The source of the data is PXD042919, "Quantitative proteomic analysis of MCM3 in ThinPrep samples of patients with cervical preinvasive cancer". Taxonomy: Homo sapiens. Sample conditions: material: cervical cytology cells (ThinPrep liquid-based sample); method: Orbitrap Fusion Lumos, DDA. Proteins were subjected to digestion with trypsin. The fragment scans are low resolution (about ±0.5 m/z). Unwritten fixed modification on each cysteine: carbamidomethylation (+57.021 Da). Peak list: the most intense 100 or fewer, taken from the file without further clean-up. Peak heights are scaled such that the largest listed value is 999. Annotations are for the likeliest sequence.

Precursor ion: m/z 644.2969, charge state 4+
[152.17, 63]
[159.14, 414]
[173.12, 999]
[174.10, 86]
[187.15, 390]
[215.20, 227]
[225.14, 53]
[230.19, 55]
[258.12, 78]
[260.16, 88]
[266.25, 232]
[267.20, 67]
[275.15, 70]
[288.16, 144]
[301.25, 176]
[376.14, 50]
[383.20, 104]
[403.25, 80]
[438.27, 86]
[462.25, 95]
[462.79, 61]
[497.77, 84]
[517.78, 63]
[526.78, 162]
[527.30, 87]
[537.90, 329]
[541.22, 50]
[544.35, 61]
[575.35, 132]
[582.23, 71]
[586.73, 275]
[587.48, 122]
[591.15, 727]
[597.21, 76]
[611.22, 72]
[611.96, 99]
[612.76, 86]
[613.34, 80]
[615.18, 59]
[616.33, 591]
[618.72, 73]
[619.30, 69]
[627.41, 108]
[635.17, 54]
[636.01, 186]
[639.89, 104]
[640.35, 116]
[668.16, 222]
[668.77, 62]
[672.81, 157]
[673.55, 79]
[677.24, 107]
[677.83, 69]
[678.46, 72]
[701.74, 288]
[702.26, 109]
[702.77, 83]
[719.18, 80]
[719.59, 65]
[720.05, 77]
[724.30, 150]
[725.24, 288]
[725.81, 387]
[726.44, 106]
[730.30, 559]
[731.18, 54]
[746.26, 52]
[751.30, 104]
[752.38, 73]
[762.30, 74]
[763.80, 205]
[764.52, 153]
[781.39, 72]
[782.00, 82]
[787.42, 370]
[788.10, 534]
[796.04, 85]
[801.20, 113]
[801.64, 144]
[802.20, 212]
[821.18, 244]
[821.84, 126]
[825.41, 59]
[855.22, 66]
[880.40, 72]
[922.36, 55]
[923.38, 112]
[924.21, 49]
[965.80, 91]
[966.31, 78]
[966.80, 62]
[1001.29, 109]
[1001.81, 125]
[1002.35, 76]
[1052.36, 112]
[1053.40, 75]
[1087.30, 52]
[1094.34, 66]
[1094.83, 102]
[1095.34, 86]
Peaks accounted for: 173.12 y(2), 159.14 imm(W), 187.15 a(2), 725.81 y(20)^3+, 787.42 y(21)^3+, 821.18 y(22)^3+, 215.20 b(2), 301.25 y(3), 526.78 y(10)^2+, 672.81 y(18)^3+, 801.64 b(21)^3+, 288.16 y(5)^2+, 575.35 y(5), 1052.36 y(10) or y(19)^2+, 923.38 y(9), 677.24 y(13)^2+, 383.20 b(3)-H2O, 639.89 precursor-H2O^4+, 462.25 y(9)^2+, 438.27 y(4), 497.77 y(14)^3+, 825.41 b(7), 924.21 y(9) 13C
Suggested sequence: LTWASHEKMHEGDEGPGHHHKPG (99%)
Modifications: none
Monoisotopic mass: 2573.1618 Da
Precursor error: -1.3 ppm
Share of listed intensity explained: 33%
Cleavages seen: 13 of 22
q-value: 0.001
Protein: Protein S100-A9 (S100A9, P06702)
Protein positions: 86-108
Taxon: Homo sapiens
Residues whose order the peaks leave open: A4-S5, H6-E7, K8-M9, E11-D13, G15-H18, P22-G23